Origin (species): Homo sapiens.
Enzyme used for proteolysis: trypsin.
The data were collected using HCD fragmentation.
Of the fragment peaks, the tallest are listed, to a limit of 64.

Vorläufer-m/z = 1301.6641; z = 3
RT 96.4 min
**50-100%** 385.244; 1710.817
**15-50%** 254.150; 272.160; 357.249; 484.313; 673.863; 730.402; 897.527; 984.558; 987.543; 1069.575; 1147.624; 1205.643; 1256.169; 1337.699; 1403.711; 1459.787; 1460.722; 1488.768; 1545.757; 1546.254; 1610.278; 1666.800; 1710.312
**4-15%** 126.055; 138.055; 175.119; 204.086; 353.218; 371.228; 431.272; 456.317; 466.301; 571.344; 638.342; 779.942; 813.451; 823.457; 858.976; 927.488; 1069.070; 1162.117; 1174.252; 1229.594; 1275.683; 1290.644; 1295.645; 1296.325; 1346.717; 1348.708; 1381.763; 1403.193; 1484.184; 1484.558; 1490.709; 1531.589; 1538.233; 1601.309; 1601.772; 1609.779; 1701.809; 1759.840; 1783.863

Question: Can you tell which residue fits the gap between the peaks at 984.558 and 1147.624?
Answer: They sit 163.066 apart, and that matches tyrosine (Y) (residue mass 163.063).

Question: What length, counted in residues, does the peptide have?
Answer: Peptide length = 37 residues.

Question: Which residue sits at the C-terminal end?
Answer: It is arginine (R).

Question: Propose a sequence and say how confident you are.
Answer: ASLLVSNQNGNMYTSSVYGSLASVLAQYSPQQLAGKR (secure, 99%)

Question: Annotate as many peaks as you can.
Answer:
* 175.119 = y1 +R
* 431.272 = y4 +AGK
* 897.527 = y8
* 984.558 = y9 +S
* 1147.624 = y10 +Y
* 1275.683 = y11 +Q
* 638.342 = y11^2
* 1346.717 = y12 +A
* 673.863 = y12^2
* 1459.787 = y13 +L
* 730.402 = y13^2
* 779.942 = y14^2 +V
* 823.457 = y15^2 +S
* 858.976 = y16^2 +A
* 987.543 = y19^2 +GSL
* 1069.070 = y20^2 +Y
* 1162.117 = y22^2 +SV
* 1205.643 = y23^2 +S
* 1256.169 = y24^2 +T
* 1337.699 = y25^2 +Y
* 1403.193 = y26^2 +M
* 1488.768 = y28^2 +GN
* 1545.757 = y29^2 +N
* 1609.779 = y30^2 +Q
* 1666.800 = y31^2 +N
* 1710.312 = y32^2 +S
* 272.160 = b3 +ASL
* 385.244 = b4 +L
* 484.313 = b5 +V
* 571.344 = b6 +S
* 813.451 = b8 +NQ
* 927.488 = b9 +N
* 1229.594 = b12 +GNM
* 1601.309 = y30-NH3^2
* 1701.809 = y32-NH3^2
* 254.150 = b3-H2O
* 466.301 = b5-H2O
* 357.249 = a4
* 456.317 = a5
* 1295.645 = precursor-H2O^3
* 371.228 = LASV internal
* 1069.575 = y20^2 13C
* 1546.254 = y29^2 13C
* 1610.278 = y30^2 13C
* 1710.817 = y32^2 13C